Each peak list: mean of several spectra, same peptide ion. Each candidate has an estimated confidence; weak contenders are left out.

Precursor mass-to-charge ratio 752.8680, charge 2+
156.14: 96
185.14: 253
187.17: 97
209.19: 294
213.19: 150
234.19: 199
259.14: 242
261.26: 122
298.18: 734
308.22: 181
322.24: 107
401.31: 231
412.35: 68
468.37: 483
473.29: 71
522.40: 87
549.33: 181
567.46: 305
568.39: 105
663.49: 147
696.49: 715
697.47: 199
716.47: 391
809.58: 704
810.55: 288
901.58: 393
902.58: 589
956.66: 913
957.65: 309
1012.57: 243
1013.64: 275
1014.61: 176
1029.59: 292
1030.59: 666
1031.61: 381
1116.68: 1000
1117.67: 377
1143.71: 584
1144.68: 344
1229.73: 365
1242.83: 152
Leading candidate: DC[Carbamidomethyl]LC[Carbamidomethyl]FIEVIAHK
Confidence in the match: secure
Modifications: carbamidomethylation on C2 and carbamidomethylation on C4 | Protein: Pyruvate decarboxylase 3 (PDC3, Q05327) | Protein's organism: Zea mays
Fragment ions: 259.14 = b_2-NH3; 468.37 = y_4; 549.33 = b_4; 567.46 = y_5; 568.39 = y_5 M+1; 696.49 = y_6; 697.47 = y_6 M+1; 809.58 = y_7; 810.55 = y_7 M+1; 956.66 = y_8; 957.65 = y_8 M+1; 1116.68 = y_9; 1117.67 = y_9 M+1; 1229.73 = y_10

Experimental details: Sample species: Zea mays. The technique used to fragment the peptides was HCD. MS2 resolution: low (0.5 m/z tolerance).